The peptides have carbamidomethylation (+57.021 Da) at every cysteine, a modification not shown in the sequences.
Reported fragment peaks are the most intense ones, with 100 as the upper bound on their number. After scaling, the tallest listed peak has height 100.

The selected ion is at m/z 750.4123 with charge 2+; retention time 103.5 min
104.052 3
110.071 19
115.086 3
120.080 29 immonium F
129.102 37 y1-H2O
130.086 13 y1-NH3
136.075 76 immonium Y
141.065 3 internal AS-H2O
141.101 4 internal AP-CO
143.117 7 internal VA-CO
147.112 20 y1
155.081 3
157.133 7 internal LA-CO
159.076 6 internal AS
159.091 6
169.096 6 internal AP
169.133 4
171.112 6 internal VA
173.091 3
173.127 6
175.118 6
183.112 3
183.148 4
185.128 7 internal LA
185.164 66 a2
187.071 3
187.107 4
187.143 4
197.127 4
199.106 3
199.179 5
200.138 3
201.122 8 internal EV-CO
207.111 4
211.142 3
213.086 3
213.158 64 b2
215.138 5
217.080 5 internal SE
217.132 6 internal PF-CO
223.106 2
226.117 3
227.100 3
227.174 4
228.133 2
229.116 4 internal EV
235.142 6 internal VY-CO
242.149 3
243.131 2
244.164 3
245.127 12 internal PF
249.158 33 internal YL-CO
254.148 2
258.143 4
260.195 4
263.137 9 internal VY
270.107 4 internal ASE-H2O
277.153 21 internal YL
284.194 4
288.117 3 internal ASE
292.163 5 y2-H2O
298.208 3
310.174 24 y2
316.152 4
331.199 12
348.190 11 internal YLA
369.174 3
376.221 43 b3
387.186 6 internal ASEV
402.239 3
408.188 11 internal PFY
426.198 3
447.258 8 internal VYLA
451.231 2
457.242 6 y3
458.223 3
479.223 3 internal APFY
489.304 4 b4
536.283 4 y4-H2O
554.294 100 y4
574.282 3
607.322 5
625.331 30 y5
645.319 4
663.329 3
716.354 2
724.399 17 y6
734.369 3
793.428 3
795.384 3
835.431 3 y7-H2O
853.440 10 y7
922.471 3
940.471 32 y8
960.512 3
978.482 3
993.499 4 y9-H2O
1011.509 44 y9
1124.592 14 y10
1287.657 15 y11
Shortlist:
* IVYLASEVAPFYK | 99%
Mods: none; Error: +1.9 ppm; Intensity explained: 81%; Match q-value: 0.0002; Order not shown by the fragments: I1-V2

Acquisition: The peptides come from proteins digested with trypsin. Spectra from Q Exactive Plus, fragmentation method HCD.